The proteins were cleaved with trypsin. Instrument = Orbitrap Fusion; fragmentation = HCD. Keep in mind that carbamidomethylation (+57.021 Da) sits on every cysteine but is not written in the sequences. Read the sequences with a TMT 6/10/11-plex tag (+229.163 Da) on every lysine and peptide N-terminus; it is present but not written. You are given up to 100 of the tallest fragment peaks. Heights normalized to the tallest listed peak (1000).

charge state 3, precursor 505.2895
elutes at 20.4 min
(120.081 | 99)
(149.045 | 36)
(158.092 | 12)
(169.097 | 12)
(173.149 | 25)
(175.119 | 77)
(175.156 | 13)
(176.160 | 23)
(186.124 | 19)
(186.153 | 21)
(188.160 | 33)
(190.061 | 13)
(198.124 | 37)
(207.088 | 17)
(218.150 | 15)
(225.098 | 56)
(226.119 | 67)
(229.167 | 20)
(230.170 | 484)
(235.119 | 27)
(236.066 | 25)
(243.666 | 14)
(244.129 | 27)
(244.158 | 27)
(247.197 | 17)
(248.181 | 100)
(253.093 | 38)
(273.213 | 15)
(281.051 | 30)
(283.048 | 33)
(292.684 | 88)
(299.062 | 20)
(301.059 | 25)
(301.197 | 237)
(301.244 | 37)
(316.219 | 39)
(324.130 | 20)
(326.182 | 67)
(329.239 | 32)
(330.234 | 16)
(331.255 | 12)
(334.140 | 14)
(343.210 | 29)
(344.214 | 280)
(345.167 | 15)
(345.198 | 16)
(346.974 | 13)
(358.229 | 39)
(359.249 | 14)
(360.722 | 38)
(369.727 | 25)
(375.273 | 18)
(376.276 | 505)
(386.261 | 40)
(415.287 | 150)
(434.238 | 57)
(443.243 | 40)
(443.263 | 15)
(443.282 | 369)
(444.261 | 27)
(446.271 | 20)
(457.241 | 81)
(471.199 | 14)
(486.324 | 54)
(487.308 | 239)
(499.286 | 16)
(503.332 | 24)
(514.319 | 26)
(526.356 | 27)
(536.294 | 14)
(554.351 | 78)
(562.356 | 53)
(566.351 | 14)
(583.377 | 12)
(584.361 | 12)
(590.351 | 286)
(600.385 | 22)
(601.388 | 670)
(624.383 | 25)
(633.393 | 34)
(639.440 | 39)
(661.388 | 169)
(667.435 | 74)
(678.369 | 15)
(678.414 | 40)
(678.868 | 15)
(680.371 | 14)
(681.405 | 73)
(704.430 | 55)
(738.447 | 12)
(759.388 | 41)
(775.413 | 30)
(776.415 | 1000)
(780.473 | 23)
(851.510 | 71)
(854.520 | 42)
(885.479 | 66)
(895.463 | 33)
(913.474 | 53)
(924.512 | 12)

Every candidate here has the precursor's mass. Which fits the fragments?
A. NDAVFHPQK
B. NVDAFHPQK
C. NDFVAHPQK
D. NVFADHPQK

Choice D, NVFADHPQK.

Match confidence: 99%
Explained peaks: [(376.276, "y1"), (601.388, "y3"), (301.197, "y3^2"), (738.447, "y4"), (369.727, "y4^2"), (924.512, "y6"), (536.294, "y7^2"), (344.214, "b1"), (443.282, "b2"), (590.351, "b3"), (661.388, "b4"), (776.415, "b5"), (913.474, "b6"), (457.241, "b6^2"), (359.249, "y1-NH3"), (486.324, "y2-H2O"), (487.308, "y2-NH3"), (244.158, "y2-NH3^2"), (583.377, "y3-H2O"), (584.361, "y3-NH3"), (292.684, "y3-NH3^2"), (759.388, "b5-NH3"), (895.463, "b6-H2O"), (316.219, "a1"), (415.287, "a2"), (562.356, "a3"), (633.393, "a4"), (885.479, "a6"), (499.286, "parent-H2O^3"), (198.124, "int PQ-CO"), (225.098, "int DH-CO"), (226.119, "int PQ"), (235.119, "int HP"), (253.093, "int DH"), (324.130, "int ADH"), (334.140, "int FAD"), (471.199, "int FADH"), (120.081, "imm. F"), (230.170, "cleaved tag")]
Probable second peptide in the scan: VGPALPAR, charge 2, m/z 505.32; its peaks: y1 175.119, y3 343.210, b2 386.261, b4 554.351, y6 624.383, b5 667.435, y7 681.405